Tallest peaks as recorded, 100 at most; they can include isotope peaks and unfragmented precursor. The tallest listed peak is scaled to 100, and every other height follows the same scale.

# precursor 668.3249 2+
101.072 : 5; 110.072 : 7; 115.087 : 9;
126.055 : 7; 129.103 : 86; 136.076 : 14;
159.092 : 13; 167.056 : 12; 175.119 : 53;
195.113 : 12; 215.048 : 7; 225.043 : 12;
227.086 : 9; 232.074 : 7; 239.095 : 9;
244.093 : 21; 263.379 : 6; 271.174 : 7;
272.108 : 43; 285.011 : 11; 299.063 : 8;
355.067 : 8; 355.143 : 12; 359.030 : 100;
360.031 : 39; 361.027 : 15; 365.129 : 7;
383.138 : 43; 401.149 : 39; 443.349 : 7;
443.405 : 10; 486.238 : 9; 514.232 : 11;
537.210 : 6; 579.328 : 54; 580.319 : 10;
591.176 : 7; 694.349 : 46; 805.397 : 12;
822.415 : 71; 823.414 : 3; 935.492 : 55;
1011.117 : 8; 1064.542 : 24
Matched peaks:
mz,ion
822.415,y6
935.492,y7
579.328,y4
175.119,y1
694.349,y5
272.108,b2
383.138,b3-18
401.149,b3
1064.542,y8
244.093,int. QD
136.076,immonium Y
805.397,y6-17
514.232,b4
486.238,a4
271.174,y2-17
101.072,immonium Q
823.414,y6 isotope
First choice: C[Pyro-carbamidomethyl]KELQDQYLR
ID confidence: likely, 75%

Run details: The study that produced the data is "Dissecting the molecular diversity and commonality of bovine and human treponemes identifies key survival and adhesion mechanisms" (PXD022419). Experimental condition: material: cell pellet. Cleaved with trypsin. Which instrument? Q Exactive.